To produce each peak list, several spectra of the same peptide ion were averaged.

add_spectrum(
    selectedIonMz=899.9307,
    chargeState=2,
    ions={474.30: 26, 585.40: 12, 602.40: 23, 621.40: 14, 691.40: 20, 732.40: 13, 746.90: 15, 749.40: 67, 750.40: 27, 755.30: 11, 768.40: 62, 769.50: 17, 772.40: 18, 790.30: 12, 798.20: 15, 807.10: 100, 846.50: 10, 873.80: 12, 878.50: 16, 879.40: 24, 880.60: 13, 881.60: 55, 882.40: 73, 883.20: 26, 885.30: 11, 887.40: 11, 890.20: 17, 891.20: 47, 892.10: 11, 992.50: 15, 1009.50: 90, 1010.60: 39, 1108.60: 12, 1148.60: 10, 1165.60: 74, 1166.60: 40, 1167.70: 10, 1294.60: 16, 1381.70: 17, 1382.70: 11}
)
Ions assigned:
y4: 474.30
y5 +Q: 602.40
y6 +F: 749.40
y8 +LF: 1009.50
y9 +V: 1108.60
y10 +G: 1165.60
y11 +E: 1294.60
y12 +S: 1381.70
y13^2 +Q: 755.30
y14^2 +C: 807.10
b8: 790.30
y6-NH3: 732.40
y7-H2O: 878.50
y7-NH3: 879.40
y8-NH3: 992.50
y10-NH3: 1148.60
b9-H2O: 885.30
y12^2 or b7: 691.40
precursor-H2O^2: 891.20
y6+i: 750.40
y7-NH3+i: 880.60
y8+i: 1010.60
y10+i: 1166.60
y12+i: 1382.70
Candidate: GECQSEGVLFFQGNRK
Conf.: 99%
Not ruled out: -
Formula: C77H119N23O25S
Intensity explained: 66%
Bonds covered: 10 of 15
From protein: Hemopexin (Hpx, P20059)
Location: 151-166
Taxon: Rattus norvegicus
Order taken from the database: G1-E2, L9-F10, G13-K16

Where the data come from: The sample was taken from Rattus norvegicus. How were the ions fragmented? By CID. Expect fragment mass errors of up to 0.5 m/z.